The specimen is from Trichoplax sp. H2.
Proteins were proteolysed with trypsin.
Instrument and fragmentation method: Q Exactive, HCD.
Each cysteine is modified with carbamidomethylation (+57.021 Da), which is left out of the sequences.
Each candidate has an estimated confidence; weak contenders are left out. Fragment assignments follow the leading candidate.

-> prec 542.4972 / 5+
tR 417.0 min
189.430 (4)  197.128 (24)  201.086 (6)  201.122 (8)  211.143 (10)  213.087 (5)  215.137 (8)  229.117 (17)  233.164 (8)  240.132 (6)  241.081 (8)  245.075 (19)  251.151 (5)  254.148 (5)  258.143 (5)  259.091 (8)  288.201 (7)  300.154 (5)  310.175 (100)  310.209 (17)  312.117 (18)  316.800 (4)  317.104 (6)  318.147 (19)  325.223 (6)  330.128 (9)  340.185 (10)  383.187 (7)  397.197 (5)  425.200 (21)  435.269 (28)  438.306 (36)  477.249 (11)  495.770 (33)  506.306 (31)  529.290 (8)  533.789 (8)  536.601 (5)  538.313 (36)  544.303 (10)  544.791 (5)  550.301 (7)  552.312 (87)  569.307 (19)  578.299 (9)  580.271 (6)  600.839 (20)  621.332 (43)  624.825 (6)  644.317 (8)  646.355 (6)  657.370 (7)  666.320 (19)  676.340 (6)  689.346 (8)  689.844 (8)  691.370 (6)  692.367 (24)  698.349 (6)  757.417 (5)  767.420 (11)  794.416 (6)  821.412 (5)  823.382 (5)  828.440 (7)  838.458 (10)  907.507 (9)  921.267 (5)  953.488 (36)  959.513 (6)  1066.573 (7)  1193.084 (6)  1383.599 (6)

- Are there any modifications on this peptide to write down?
  The answer is no.

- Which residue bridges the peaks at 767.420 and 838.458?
  The gap amounts to 71.038; the matching residue is alanine (A) at residue mass 71.037.

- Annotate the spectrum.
  310.18: y2, 552.31: b9++, 953.49: y8, 438.31: int. KPVI, 495.77: b8++, 197.13: int. PV, 425.20: y3, 600.84: b10++, 666.32: b5, 569.31: y10++, 312.12: int. EEA-H2O, 229.12: int. ID, 310.21: int. PVI, 477.25: y8++, 767.42: y6, 211.14: int. IP, 340.19: int. PLE, 838.46: y7, 330.13: int. EEA, 201.12: int. ID-CO, 533.79: y9++, 259.09: int. EE, 241.08: int. EE-H2O, 689.84: y12-H2O++ 13C, 215.14: int. TI, 689.35: y12-H2O++, 1066.57: y9, 794.42: b6, 240.13: b2-H2O, 698.35: y12++, 624.83: y11-H2O++, 201.09: int. EA, 325.22: int. KPV, 300.15: int. AID, 258.14: b2

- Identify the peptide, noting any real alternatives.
  KEFNFKPVIPLEEAIDATIKDYK (99%)

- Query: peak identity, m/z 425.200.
  That peak, m/z 425.200, is y3: the last 3 residues (DYK), charge 1+.

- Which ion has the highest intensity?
  The peak at m/z 310.175 is y2: the last 2 residues (YK), charge 1+.

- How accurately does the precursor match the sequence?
  m/z (calc) = 542.4967; error = +0.9 ppm.

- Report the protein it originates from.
  Sterol-4-alpha-carboxylate 3-dehydrogenase, decarboxylating (TRIADDRAFT_56172, B3RXD7, Trichoplax adhaerens), residues 316 to 338.